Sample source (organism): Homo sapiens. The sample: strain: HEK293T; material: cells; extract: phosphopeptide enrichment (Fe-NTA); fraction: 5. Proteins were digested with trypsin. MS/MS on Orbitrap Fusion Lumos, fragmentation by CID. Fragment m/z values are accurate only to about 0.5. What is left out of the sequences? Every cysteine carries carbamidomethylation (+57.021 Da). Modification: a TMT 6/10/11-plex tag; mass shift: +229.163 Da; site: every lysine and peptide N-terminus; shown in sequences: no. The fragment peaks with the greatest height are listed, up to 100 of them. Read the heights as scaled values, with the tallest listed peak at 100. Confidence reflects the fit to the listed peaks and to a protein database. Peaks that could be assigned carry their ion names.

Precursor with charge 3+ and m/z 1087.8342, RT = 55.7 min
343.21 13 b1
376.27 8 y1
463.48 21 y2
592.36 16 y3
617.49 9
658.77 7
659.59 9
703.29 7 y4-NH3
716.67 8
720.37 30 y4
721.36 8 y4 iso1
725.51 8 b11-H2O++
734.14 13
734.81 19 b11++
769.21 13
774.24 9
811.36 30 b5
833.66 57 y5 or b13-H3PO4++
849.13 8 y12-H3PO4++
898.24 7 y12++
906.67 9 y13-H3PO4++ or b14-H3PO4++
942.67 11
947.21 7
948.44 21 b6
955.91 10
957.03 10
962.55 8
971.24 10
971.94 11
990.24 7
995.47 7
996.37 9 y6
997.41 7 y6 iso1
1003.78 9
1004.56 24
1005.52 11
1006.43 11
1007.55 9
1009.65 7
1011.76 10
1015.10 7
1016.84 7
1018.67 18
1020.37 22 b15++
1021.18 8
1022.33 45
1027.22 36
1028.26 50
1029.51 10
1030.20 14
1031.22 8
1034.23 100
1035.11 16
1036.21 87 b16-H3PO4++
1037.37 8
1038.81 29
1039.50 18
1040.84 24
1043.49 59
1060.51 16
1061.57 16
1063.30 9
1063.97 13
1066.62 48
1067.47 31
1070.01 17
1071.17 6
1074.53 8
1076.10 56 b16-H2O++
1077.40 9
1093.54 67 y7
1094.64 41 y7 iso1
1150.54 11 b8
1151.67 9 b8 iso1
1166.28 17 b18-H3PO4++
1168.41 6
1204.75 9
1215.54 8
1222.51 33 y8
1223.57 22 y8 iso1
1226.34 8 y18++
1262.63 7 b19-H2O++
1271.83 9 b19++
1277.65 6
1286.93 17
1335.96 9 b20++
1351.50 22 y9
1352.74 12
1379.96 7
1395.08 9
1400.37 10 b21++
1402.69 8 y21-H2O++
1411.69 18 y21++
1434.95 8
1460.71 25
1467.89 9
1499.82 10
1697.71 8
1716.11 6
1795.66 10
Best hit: LPQQDHTTTTDS[Phospho]EM[Oxidation]EEPYLQESK
Estimated confidence: uncertain
Could also be: LPQQDHTTT[Phospho]TDSEM[Oxidation]EEPYLQESK, outside chance; LPQQDHTTTT[Phospho]DSEM[Oxidation]EEPYLQESK, outside chance; LPQQDHTT[Phospho]TTDSEM[Oxidation]EEPYLQESK, outside chance
These differ only in where the modification sits.
Organism: Homo sapiens